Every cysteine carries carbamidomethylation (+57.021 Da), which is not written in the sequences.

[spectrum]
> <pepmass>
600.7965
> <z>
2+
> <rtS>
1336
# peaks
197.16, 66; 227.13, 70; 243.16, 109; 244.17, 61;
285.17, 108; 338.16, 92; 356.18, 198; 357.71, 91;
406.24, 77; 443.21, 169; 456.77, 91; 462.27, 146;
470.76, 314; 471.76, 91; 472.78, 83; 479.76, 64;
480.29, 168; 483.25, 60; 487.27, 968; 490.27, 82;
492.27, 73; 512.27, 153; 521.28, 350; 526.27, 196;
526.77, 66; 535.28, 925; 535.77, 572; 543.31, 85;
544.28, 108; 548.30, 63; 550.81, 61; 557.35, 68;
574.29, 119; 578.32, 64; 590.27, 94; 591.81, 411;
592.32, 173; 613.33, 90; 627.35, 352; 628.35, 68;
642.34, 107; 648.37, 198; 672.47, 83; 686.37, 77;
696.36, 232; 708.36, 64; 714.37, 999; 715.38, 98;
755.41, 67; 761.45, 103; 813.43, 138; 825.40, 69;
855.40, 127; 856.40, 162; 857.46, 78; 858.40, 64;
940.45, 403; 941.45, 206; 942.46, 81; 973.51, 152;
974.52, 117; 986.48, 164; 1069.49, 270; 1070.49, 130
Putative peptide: DVKHFSPEEL - possible; alternatively DVKHFSPEEI - possible
Measured neutral mass: 1199.578 Da
Assignments, taking the likeliest candidate: 487.27 is y4+, 574.29 is y5+, 986.48 is y8+, 543.31 is y9++, 480.29 is b4+, 627.35 is b5+, 714.37 is b6+, 357.71 is b6++, 406.24 is b7++, 940.45 is b8+, 470.76 is b8++, 1069.49 is b9+, 535.28 is b9++, 243.16 is y2-H2O+, 197.16 is b2-H2O+, 462.27 is b4-H2O+, 696.36 is b6-H2O+, 686.37 is a6+, 591.81 is precursor-H2O++, 628.35 is b5+ iso1, 715.38 is b6+ iso1, 941.45 is b8+ iso1, 1070.49 is b9+ iso1

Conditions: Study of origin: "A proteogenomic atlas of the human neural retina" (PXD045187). Derived from Homo sapiens. Protein digestion was performed with chymotrypsin. Mass spectrometer: timsTOF Pro 2. Low-resolution MS/MS; allow 0.5 m/z on fragment masses.